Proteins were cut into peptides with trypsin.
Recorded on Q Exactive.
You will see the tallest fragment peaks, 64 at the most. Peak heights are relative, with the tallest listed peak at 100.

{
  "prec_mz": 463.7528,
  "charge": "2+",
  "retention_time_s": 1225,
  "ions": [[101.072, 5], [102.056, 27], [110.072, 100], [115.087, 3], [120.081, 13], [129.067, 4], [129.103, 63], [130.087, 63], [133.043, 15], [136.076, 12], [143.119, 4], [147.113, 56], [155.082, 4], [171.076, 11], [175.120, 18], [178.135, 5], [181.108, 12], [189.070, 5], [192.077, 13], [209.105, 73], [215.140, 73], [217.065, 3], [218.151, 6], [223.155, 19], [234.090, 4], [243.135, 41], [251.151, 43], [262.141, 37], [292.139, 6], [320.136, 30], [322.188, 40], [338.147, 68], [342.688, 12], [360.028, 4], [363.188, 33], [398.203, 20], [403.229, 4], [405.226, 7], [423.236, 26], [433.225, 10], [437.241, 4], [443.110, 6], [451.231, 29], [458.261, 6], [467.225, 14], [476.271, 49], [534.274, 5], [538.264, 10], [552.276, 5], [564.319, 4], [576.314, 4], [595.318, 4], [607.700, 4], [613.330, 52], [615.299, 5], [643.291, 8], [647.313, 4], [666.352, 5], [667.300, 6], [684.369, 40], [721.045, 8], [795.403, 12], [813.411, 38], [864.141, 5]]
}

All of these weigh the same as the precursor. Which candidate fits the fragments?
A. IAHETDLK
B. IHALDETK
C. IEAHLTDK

Select C (IEAHLTDK).

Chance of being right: 99%
Matched peaks: {"immonium E": 102.056, "immonium H": 110.072, "y1-18": 129.103, "y1-17": 130.087, "y1": 147.113, "int AH-28": 181.108, "int AH": 209.105, "a2": 215.140, "int HL-28": 223.155, "b2": 243.135, "int HL": 251.151, "y2": 262.141, "int EAH-18": 320.136, "int AHL": 322.188, "int EAH": 338.147, "y6^2": 342.688, "y3": 363.188, "y7-18^2": 398.203, "a4": 423.236, "b4-18": 433.225, "b4": 451.231, "y4-18": 458.261, "int HLTD": 467.225, "y4": 476.271, "b5": 564.319, "y5-18": 595.318, "y5": 613.330, "y6-18": 666.352, "y6": 684.369, "y7-18": 795.403, "y7": 813.411}